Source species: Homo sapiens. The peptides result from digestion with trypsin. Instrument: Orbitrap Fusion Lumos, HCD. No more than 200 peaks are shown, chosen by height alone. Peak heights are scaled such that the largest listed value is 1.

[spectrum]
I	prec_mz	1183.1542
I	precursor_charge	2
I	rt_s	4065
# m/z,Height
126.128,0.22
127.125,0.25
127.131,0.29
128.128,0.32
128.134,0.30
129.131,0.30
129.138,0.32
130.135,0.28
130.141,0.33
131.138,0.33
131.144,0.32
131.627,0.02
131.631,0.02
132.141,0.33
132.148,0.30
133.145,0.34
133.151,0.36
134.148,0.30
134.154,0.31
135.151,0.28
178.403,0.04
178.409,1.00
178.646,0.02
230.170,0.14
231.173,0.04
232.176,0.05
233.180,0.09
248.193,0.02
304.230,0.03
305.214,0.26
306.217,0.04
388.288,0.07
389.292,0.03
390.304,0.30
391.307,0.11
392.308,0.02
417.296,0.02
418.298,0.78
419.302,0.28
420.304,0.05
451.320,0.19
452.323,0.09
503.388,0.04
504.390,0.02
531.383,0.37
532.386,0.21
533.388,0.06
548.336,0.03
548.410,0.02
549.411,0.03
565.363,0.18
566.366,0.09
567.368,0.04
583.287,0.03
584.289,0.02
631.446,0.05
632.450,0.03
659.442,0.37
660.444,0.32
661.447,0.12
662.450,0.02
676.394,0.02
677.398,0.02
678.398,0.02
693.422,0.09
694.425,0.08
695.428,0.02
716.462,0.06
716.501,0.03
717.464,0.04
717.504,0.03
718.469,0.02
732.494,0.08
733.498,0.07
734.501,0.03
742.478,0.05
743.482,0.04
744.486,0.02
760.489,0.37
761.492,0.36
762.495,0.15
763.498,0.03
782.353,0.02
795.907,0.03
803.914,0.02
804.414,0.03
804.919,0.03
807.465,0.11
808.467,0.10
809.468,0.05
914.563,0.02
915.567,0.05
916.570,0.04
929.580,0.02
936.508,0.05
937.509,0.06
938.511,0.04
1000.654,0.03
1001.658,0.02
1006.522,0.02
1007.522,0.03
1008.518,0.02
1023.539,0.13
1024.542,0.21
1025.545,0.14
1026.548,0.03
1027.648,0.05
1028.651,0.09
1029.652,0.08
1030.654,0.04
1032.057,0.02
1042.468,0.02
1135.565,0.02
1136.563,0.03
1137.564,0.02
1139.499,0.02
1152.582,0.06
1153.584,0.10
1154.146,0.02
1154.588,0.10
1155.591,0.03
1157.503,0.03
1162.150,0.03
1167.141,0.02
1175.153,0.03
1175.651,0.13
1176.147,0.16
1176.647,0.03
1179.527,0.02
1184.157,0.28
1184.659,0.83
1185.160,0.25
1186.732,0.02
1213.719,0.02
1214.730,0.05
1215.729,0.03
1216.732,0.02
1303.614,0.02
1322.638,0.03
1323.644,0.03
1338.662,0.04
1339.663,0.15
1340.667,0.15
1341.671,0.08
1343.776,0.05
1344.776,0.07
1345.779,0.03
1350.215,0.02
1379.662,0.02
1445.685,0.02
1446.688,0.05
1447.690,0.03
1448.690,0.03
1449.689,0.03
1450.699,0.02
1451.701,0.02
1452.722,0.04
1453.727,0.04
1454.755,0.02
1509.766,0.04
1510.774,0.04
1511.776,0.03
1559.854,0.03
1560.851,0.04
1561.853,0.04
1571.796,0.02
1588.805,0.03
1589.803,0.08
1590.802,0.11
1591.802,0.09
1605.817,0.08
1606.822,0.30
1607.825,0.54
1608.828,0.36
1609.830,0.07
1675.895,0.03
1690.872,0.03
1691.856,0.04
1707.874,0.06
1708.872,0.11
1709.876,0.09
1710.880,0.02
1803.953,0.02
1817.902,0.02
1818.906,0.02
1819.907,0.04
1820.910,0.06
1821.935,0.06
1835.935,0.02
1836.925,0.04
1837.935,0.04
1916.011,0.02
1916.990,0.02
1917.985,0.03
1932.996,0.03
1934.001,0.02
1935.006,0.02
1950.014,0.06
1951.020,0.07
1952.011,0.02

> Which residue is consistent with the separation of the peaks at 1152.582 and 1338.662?
The distance between the peaks is 186.080, which fits the residue mass of tryptophan (W), 186.079.

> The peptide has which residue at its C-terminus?
Lysine, K.

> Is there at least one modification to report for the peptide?
Yes. What should be reported: a TMTpro tag on the N-terminus and a TMTpro tag on K15.

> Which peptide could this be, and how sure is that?
[TMTpro]-IIQTPGLWESENQNK[TMTpro]
Certainty: 0.99
Competing matches: none found

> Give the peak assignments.
126.128: tag reporter, 127.125: tag reporter, 127.131: tag reporter, 128.128: tag reporter, 128.134: tag reporter, 129.131: tag reporter, 129.138: tag reporter, 130.135: tag reporter, 130.141: tag reporter, 131.138: tag reporter, 131.144: tag reporter, 132.141: tag reporter, 132.148: tag reporter, 133.145: tag reporter, 133.151: tag reporter, 134.148: tag reporter, 134.154: tag reporter, 135.151: tag reporter, 305.214: tag ion, 306.217: tag ion M+1, 390.304: a(1), 391.307: a(1) M+1, 392.308: a(1) M+2, 418.298: b(1), 419.302: b(1) M+1, 420.304: b(1) M+2, 451.320: y(1), 452.323: y(1) M+1, 503.388: a(2), 504.390: a(2) M+1, 531.383: b(2), 532.386: b(2) M+1, 533.388: b(2) M+2, 548.336: y(2)-NH3, 565.363: y(2), 566.366: y(2) M+1, 567.368: y(2) M+2, 583.287: int. PGLWE, 584.289: int. PGLWE M+1, 631.446: a(3), 632.450: a(3) M+1, 659.442: b(3), 660.444: b(3) M+1, 661.447: b(3) M+2, 662.450: b(3) M+3, 676.394: y(3)-NH3, 677.398: y(3)-NH3 M+1, 693.422: y(3), 694.425: y(3) M+1, 695.428: y(3) M+2, 732.494: a(4), 742.478: b(4)-H2O, 743.482: b(4)-H2O M+1, 744.486: b(4)-H2O M+2, 760.489: b(4), 761.492: b(4) M+1, 762.495: b(4) M+2, 763.498: b(4) M+3, 807.465: y(4), 808.467: y(4) M+1, 809.468: y(4) M+2, 914.563: b(6), 936.508: y(5), 1006.522: y(6)-NH3, 1023.539: y(6), 1027.648: b(7), 1135.565: y(7)-NH3, 1152.582: y(7), 1213.719: b(8), 1338.662: y(8), 1588.805: y(11)-NH3, 1605.817: y(11), 1817.902: y(13)-NH3, 1818.906: y(13)-NH3 M+1, 1819.907: y(13)-NH3 M+2, 1820.910: y(13)-NH3 M+3

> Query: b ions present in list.
b1, b2, b3, b4, b6, b7 and b8.